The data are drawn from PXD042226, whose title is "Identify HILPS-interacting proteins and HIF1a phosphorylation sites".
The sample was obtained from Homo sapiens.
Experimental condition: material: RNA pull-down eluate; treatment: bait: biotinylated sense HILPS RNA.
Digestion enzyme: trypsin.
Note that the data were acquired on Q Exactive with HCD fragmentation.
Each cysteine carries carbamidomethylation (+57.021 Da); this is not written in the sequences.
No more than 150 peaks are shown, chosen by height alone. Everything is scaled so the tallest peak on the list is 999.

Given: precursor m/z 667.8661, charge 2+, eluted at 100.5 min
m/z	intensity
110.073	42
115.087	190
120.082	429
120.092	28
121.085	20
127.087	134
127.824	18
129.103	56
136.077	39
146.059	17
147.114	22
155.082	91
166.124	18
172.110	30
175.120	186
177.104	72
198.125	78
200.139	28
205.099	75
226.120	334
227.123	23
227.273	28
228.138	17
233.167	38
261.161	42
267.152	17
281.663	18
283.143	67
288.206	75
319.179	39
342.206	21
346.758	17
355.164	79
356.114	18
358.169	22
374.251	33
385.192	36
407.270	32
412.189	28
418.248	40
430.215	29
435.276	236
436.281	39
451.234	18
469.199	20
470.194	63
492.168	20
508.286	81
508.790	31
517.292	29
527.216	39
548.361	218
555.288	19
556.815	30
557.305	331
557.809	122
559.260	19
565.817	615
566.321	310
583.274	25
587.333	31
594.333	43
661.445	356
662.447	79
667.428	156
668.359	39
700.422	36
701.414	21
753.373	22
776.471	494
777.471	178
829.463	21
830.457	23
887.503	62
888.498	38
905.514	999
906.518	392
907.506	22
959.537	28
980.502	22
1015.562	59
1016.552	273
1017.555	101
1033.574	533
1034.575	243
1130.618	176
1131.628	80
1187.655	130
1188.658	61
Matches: {"FGPQEDLLFLR": "99%"}
Modifications: none
Elemental formula: C63H95N15O17
Error: +10.9 ppm
Share of listed intensity explained: 86%
Cleavages seen: 10 of 10
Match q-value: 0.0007
Taxon: Homo sapiens
Residues whose order the peaks leave open: none
Marked peaks:
905.514: y7
565.817: y9++
1033.574: y8
776.471: y6
120.082: imm. F
906.518: y7 isotope
661.445: y5
226.120: int(PQ)
557.305: y9-NH3++
566.321: y9++ isotope
1016.552: y8-NH3
1034.575: y8 isotope
435.276: y3
548.361: y4
175.120: y1
777.471: y6 isotope
1130.618: y9
127.087: int(GP-CO)
1187.655: y10
557.809: y9-NH3++ isotope
1017.555: y8-NH3 isotope
155.082: int(GP)
508.286: y8-H2O++
1131.628: y9 isotope
662.447: y5 isotope
355.164: int(PQE)
198.125: int(PQ-CO)
288.206: y2
205.099: b2
177.104: a2
283.143: int(GPQ)
470.194: int(PQED)
887.503: y7-H2O
1188.658: y10 isotope
1015.562: y8-H2O
594.333: y10++
261.161: int(LF)
418.248: y3-NH3
436.281: y3 isotope
233.167: int(LF-CO)
508.790: y8-H2O++ isotope
556.815: y9-H2O++
517.292: y8++
430.215: b4
412.189: int(GPQE)
583.274: int(PQEDL)
227.123: int(PQ) isotope
342.206: int(DLL)
121.085: imm. F isotope
559.260: b5